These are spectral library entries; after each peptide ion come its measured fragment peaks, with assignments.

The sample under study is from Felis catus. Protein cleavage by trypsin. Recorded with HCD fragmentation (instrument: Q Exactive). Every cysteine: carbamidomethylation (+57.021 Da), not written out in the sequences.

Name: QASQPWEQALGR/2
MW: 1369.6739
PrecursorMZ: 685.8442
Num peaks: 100
101.071 9 a1
105.066 9
106.271 1
106.279 6
106.390 2
110.071 3
120.081 38
125.071 1
129.102 7
130.065 1
130.086 2
136.076 10
143.118 10 LG-CO internal
147.113 5
155.081 3
158.092 2 y1-NH3
159.091 5 immonium W
165.102 7
171.113 4 LG internal
173.129 1
175.119 11 y1
178.053 3
181.060 3
183.076 6 b2-NH3
185.128 1 AL internal
187.144 1
197.129 1
198.087 23 SQ-H2O internal
210.026 6
215.114 1 y2-NH3
215.139 1
216.098 29 SQ internal
232.140 28 y2
242.114 1
252.097 6
256.145 14 PW-CO internal
260.197 4
269.124 18 b3-H2O
270.107 13 b3-NH3
276.134 14
284.140 12 PW internal
287.135 17 b3
299.063 1
316.128 1 WE internal
318.180 3
343.197 1
345.225 10 y3
352.162 3
355.070 1
359.029 3
360.028 4
370.173 1
380.156 11
398.167 11 b4-NH3
413.181 11 PWE internal
415.200 1
416.261 17 y4
421.713 1 y7-NH3 2+
430.090 3
430.224 1 y7 2+
469.257 6
470.245 5
478.751 56 y8 2+
495.222 3 b5-NH3
517.780 1
527.293 5 y5-NH3
533.775 4 y9-H2O 2+
541.239 5 QPWE internal
544.320 20 y5
604.365 3
605.369 4
612.279 3 PWEQA internal
641.300 1
653.306 2
655.345 3
656.333 3 y6-NH3
673.251 1
673.362 29 y6
681.302 3 b6-NH3
691.396 6
692.400 6
725.359 3 PWEQAL internal
790.464 4
791.477 5
792.472 5
793.462 2
810.334 1 b7-NH3
859.442 16 y7
922.514 6
923.516 7
938.480 1 y8-H2O
939.467 1 y8-NH3
956.494 100 y8
956.654 1
957.693 1
972.493 1
1009.431 1 b9-NH3
1034.534 3
1050.568 1
1051.560 1
Match confidence: secure, 98%